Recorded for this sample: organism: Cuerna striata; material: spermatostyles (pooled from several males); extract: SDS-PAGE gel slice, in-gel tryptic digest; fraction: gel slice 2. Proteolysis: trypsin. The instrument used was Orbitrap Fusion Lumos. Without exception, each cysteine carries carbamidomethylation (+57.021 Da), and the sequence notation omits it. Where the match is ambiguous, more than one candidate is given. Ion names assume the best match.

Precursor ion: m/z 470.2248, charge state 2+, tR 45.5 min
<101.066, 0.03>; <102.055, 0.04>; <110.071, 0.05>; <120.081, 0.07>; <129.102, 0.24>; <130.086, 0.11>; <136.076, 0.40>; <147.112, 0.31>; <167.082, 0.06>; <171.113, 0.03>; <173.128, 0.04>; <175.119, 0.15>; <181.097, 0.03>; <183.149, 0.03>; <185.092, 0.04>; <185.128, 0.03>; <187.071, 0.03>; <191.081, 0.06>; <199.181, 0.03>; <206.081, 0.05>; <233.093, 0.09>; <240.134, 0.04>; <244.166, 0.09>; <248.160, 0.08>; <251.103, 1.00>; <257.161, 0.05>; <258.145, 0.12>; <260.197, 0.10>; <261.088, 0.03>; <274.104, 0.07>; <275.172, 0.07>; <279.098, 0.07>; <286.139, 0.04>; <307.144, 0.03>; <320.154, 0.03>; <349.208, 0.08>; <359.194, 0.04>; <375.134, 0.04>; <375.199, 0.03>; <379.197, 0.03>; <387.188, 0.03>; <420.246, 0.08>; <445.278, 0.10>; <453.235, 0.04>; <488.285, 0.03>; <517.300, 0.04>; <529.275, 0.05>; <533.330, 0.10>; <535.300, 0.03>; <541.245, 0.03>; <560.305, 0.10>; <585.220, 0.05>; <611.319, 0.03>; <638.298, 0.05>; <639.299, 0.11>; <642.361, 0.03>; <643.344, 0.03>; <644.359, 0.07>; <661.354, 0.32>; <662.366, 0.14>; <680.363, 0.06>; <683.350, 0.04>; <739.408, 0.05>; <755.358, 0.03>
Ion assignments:
147.112  y1
275.172  y2
445.278  y4
560.305  y5
661.354  y6
279.098  b2
129.102  y1-H2O
130.086  y1-NH3
257.161  y2-H2O
258.145  y2-NH3
643.344  y6-H2O
261.088  b2-H2O
251.103  a2
171.113  GL internal
274.104  TDG internal
286.139  DGL internal
387.188  TDGL internal
136.076  imm. Y
Putative IDs:
1. DYTDGLQK 99%
Mods: none | Cleavages seen: 5 of 7 | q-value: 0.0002 | Protein match: Uncharacterized protein (g.16029, A0A1B6GEX7) | Precursor neutral mass: 938.435 Da